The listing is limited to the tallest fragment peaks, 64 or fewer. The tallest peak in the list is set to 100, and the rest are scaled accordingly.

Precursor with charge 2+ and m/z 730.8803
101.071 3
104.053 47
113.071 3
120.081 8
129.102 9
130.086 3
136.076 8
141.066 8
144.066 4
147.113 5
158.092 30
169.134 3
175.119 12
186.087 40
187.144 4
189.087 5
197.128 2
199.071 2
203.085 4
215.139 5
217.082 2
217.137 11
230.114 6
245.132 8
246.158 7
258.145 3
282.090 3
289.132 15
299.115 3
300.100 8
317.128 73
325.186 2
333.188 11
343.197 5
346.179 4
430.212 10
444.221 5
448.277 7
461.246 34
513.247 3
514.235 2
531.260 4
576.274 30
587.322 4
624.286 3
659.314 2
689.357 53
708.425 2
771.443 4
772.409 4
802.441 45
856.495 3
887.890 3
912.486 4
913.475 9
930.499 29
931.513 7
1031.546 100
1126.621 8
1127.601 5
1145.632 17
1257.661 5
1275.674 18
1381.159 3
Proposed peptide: NAMLTQILDQSAR (confident, 99%)
Modified residues: none
Molecular formula: C60H105N19O21S
Calculated mass: 1459.7453 Da
Precursor mass error: +0.5 ppm
Explained intensity: 85%
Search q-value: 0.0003
From protein: Programmed cell death protein 5 (NEMVEDRAFT_v1g165764, A7S2W2)
Position in protein: 49-61
Species: Nematostella vectensis
Measured neutral mass: 1459.746 Da
Residues the ladder does not order: N1-A2
Peak labels: 175.119 (y_1), 246.158 (y_2), 333.188 (y_3), 461.246 (y_4), 576.274 (y_5), 689.357 (y_6), 802.441 (y_7), 930.499 (y_8), 1031.546 (y_9), 1275.674 (y_11), 186.087 (b_2), 317.128 (b_3), 430.212 (b_4), 531.260 (b_5), 659.314 (b_6), 772.409 (b_7), 444.221 (y_4-NH3), 912.486 (y_8-H2O), 913.475 (y_8-NH3), 1126.621 (y_10-H2O), 1127.601 (y_10-NH3), 1257.661 (y_11-H2O), 299.115 (b_3-H2O), 300.100 (b_3-NH3), 513.247 (b_5-H2O), 514.235 (b_5-NH3), 158.092 (a_2), 289.132 (a_3), 187.144 (internal LT-CO), 197.128 (internal LT-H2O), 203.085 (internal AM), 215.139 (internal LT), 217.137 (internal ML-CO), 230.114 (internal TQ), 245.132 (internal ML), 325.186 (internal LTQ-H2O), 343.197 (internal LTQ), 346.179 (internal MLT), 101.071 (imm. Q), 104.053 (imm. M)

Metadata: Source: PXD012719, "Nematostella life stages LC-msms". The sample material stems from Nematostella vectensis. Digestion: trypsin. Measurements were performed with Q Exactive as the instrument. Note that fragments of known charge are reported as if singly charged.